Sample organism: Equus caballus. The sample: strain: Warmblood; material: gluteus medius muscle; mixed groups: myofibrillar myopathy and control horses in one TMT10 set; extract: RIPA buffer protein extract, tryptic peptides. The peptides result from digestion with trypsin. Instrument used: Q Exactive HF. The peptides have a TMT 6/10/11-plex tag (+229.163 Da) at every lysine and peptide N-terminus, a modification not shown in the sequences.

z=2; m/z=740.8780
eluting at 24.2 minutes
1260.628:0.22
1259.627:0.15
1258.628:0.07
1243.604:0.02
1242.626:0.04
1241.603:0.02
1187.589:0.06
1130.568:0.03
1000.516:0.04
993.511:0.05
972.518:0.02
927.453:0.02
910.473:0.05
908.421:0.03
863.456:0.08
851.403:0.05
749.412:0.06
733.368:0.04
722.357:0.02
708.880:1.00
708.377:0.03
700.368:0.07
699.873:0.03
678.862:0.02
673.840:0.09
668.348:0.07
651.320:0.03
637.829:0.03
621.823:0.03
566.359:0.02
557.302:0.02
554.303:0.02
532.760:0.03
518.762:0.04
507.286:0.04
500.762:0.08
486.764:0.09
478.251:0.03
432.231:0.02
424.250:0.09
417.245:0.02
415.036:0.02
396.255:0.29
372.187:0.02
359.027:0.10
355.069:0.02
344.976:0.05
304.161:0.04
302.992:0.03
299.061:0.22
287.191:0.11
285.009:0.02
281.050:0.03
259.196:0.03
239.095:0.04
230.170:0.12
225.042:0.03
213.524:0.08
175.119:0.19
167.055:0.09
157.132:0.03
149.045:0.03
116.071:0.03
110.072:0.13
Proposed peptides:
1) GHM(ox)LENHIER (99%)
Cleavages seen: 8 of 9 | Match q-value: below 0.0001 | From protein: Inter-alpha-trypsin inhibitor heavy chain H1 (ITIH1, A0A9L0S1S1)
Marked peaks:
110.072: imm(H)
175.119: y1
230.170: cleaved tag
259.196: a1
287.191: b1
304.161: y2
396.255: a2
417.245: y3
424.250: b2
507.286: b3-CH4SO
532.760: b7++
554.303: y4
651.320: y5-NH3
668.348: y5
708.880: precursor-CH4SO++
749.412: b5-CH4SO
863.456: b6-CH4SO
910.473: y7
927.453: b6
993.511: y8-CH4SO
1000.516: b7-CH4SO
1130.568: y9-CH4SO